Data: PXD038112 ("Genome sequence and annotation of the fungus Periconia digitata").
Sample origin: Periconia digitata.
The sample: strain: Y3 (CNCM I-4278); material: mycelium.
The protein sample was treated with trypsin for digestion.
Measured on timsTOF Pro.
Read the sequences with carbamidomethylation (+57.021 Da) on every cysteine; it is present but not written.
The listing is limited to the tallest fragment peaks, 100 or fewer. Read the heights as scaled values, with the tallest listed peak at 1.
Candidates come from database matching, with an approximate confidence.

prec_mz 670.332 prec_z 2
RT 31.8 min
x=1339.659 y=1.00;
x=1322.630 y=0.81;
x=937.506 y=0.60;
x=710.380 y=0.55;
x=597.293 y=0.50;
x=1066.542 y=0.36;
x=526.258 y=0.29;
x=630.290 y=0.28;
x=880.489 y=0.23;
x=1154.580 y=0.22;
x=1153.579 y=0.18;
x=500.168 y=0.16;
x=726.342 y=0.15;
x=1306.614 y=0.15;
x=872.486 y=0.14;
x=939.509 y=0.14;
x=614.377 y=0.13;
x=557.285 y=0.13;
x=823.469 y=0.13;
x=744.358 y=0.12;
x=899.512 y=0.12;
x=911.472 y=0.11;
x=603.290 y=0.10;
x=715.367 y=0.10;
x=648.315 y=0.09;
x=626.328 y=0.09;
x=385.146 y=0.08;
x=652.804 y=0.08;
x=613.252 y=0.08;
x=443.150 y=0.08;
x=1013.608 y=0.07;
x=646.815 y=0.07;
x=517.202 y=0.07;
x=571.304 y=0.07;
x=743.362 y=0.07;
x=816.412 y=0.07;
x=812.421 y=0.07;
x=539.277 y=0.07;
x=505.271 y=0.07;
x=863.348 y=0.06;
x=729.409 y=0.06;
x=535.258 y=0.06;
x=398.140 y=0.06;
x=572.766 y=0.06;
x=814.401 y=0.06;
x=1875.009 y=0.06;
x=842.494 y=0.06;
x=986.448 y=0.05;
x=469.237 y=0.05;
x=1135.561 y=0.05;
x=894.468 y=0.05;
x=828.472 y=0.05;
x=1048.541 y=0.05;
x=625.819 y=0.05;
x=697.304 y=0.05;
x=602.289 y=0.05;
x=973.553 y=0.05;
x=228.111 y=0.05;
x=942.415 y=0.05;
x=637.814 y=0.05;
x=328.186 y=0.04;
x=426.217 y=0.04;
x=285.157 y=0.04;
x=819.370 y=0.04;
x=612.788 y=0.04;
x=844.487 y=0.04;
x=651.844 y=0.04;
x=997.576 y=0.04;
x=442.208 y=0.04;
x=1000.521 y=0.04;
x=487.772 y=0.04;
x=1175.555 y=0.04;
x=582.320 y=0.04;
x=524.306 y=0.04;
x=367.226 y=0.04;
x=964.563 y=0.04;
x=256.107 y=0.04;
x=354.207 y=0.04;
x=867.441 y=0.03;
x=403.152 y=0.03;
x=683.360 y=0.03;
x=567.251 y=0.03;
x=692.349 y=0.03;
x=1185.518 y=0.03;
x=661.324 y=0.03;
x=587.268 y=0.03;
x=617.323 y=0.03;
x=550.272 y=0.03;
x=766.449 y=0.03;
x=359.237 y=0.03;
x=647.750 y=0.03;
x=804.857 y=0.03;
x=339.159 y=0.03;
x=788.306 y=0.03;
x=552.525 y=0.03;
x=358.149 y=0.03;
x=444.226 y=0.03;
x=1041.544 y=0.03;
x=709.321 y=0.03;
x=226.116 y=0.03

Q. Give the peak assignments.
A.
- 256.107: b2-18
- 354.207: y3
- 385.146: b3-18
- 403.152: b3
- 469.237: y4
- 517.202: b5
- 526.258: y5
- 597.293: y6
- 602.289: a6
- 630.290: b6
- 661.324: precursor-18^2
- 710.380: y7
- 715.367: a7
- 743.362: b7
- 814.401: b8
- 823.469: y8
- 880.489: y9
- 937.506: y10
- 986.448: b10
- 1048.541: y11-18
- 1066.542: y11
- 1135.561: y12-18
- 1153.579: y12
- 1154.580: y12 iso1
- 1339.659: precursor

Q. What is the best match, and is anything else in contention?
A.
1. WSEGGLLAGDVVH [99%]

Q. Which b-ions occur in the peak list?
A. b3, b5, b6, b7, b8 and b10.

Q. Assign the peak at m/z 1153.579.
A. Assignment for m/z 1153.579: y12, i.e. the last 12 residues (SEGGLLAGDVVH), charge 1+.

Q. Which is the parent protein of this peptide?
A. Eukaryotic translation initiation factor 3 subunit L (PDIGIT_LOCUS13598, A0A9W4USP4), residues 417 to 429.